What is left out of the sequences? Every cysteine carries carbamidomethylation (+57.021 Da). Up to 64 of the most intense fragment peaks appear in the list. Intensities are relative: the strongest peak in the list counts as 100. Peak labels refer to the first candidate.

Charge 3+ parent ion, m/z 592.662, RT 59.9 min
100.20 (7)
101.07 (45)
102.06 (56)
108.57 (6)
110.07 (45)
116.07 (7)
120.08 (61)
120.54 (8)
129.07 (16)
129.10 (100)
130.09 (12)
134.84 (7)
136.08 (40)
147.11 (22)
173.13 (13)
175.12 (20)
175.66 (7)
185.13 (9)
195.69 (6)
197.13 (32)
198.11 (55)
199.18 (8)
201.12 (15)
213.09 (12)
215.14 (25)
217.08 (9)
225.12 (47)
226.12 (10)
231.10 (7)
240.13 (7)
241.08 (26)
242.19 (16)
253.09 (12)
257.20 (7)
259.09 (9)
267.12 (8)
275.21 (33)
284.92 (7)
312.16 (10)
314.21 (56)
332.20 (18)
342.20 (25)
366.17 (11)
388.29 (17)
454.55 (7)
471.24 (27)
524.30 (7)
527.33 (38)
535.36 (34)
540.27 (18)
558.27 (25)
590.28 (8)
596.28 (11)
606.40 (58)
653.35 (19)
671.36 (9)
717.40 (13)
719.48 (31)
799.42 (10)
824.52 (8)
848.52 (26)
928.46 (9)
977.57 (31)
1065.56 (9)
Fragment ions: 101.07 imm Q | 102.06 imm E | 120.08 imm F | 129.10 y1-H2O | 130.09 y1-NH3 | 147.11 y1 | 173.13 int. SL-CO | 185.13 int. IA | 201.12 int. SL | 215.14 a1 | 217.08 int. ES | 231.10 int. EE-CO | 241.08 int. EE-H2O | 242.19 int. LK | 257.20 y2-H2O | 259.09 int. EE | 275.21 y2 | 314.21 a2 | 332.20 int. IAF | 342.20 b2 | 388.29 y3 | 471.24 b3 | 535.36 y4 | 540.27 b4-H2O | 558.27 b4 | 606.40 y5 | 653.35 b5-H2O | 671.36 b5 | 719.48 y6 | 799.42 b6 | 848.52 y7 | 928.46 b7 | 977.57 y8
Proposed peptide: K[+114.0317]VESLQEEIAFLKK
Reliability: strong, 85%
Calculated monoisotopic mass: 1774.9717 Da; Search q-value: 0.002; Protein: Vimentin (Vim, P20152); Neutral mass: 1774.964 Da; Stretches of unproven order: K1-V2

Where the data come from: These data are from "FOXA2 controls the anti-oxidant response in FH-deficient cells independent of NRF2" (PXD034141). Taxon: Mus musculus. The sample: strain: Fh1-/- clone 1 cell line; material: cells; genotype: Fh1 knockout; time: 48 hours culture; extract: RIME immunoprecipitation, on-bead tryptic digest. The sample was digested using trypsin. Acquisition: HCD on Q Exactive HF.